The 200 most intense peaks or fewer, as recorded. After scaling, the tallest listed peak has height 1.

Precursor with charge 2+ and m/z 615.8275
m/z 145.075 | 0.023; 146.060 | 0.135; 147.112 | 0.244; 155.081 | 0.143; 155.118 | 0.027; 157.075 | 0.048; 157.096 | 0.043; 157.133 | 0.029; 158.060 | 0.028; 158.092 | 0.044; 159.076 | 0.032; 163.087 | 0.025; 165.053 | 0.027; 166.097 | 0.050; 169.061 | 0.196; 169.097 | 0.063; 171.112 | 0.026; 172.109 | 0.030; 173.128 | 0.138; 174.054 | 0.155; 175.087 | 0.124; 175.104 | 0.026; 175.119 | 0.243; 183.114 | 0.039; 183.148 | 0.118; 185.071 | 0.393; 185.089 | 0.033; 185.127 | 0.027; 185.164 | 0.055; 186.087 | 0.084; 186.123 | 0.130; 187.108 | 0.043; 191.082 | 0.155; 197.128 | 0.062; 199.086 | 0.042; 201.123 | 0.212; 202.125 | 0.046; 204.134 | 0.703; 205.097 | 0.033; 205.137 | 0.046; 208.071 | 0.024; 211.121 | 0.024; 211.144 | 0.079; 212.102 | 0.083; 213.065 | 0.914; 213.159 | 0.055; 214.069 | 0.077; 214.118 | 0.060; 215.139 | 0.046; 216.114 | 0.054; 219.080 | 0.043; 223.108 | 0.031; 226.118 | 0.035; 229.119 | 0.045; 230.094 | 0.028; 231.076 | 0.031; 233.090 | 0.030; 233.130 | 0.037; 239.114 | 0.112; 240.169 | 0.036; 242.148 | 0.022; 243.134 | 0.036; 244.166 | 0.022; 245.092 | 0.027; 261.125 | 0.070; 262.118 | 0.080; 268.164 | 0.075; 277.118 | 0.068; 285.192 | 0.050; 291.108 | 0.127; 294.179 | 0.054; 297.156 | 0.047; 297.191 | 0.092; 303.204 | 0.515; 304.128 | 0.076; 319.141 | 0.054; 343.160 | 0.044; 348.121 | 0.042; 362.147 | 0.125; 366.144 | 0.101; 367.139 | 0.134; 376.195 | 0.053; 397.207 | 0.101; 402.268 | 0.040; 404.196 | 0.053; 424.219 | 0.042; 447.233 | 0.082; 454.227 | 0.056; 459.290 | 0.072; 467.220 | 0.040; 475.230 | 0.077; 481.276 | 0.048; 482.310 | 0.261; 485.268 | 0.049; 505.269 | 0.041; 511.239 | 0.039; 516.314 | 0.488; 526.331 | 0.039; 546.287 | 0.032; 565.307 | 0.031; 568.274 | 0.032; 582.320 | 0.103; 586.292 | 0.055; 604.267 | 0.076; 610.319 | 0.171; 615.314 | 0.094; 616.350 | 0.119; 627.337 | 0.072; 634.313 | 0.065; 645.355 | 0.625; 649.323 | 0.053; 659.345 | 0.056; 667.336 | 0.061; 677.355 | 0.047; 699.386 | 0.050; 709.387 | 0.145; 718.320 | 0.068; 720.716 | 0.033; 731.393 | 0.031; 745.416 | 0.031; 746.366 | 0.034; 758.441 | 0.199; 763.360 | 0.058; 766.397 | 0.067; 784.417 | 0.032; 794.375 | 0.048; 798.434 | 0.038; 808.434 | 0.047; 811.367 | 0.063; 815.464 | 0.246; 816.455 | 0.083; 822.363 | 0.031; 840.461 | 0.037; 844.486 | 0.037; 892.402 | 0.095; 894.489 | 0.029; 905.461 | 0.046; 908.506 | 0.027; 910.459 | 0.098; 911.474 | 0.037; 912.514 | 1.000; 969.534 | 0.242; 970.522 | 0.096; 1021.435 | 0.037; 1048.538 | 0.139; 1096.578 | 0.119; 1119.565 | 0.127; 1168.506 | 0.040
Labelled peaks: 147.112 is y1+ +K | 204.134 is y2+ +G | 303.204 is y3+ +V | 402.268 is y4+ +V | 459.290 is y5+ +G | 516.314 is y6+ +G | 645.355 is y7+ +E | 758.441 is y8+ +L | 815.464 is y9+ +G | 912.514 is y10+ +P | 969.534 is y11+ +G | 485.268 is y11++ | 262.118 is b2+ +AW(kyn) | 319.141 is b3+ +G | 586.292 is b6+ +PGL | 186.123 is y2-H2O+ | 187.108 is y2-NH3+ | 285.192 is y3-H2O+ | 627.337 is y7-H2O+ | 798.434 is y9-NH3+ | 894.489 is y10-H2O+ | 811.367 is b9-H2O+ | 212.102 is internal GPG | 214.118 is internal GGV | 268.164 is internal PGL | 343.160 is internal EGGV | 397.207 is internal PGLE | 454.227 is internal PGLEG | 205.137 is y2+ isotope
Top candidate: AW(kyn)GPGLEGGVVGK (confidence 90%)
Molecular formula: C55H87N15O17; Matched intensity: 38%; Bonds covered: 11 of 12; Protein's organism: Homo sapiens; Order taken from the database: A1-W2

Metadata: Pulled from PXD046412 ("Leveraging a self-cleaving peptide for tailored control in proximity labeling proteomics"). Organism of origin: Homo sapiens. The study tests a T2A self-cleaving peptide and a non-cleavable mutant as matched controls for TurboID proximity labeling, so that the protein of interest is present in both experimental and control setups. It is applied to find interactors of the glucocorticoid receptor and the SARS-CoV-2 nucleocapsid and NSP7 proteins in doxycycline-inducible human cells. Sample details: material: cells; extract: streptavidin pull-down of biotinylated proteins. Cleaved with trypsin. Run on Q Exactive HF. The software merged each recognised isotope cluster into one peak at charge 1.